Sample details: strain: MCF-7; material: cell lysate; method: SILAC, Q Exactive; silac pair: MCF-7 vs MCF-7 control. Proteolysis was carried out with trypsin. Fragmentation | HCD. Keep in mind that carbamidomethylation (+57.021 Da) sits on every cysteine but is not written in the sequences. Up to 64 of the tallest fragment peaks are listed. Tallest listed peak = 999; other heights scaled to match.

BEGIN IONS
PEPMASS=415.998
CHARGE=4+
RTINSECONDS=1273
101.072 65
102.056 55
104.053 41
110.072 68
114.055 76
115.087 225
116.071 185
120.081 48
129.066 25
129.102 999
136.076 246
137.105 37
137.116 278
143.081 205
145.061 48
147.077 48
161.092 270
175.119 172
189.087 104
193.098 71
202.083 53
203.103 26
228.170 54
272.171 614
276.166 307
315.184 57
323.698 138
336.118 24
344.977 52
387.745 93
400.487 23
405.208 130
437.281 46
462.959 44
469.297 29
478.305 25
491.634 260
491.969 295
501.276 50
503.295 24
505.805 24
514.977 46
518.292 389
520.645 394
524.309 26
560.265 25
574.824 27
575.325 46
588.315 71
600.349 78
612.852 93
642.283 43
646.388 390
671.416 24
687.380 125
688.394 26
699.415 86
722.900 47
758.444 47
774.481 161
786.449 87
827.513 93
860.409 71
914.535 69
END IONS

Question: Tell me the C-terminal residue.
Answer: Arginine, written R.

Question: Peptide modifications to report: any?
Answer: Nope.

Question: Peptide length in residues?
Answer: 15 residues long.

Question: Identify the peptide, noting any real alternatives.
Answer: TSSSRAVVVKKIETR (confidence 0.99)

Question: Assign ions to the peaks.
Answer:
m/z 102.06: imm(E)
m/z 161.09: a2
m/z 175.12: y1
m/z 189.09: b2
m/z 276.17: y2
m/z 315.18: y5-NH3 2+
m/z 323.70: y5 2+
m/z 387.75: y6 2+
m/z 405.21: y3
m/z 437.28: y7 2+
m/z 478.31: y8-NH3 2+
m/z 491.63: y13 3+
m/z 491.97: y13 3+ iso1
m/z 518.29: y4
m/z 520.65: y14 3+
m/z 646.39: y5
m/z 774.48: y6

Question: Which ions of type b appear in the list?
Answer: b2.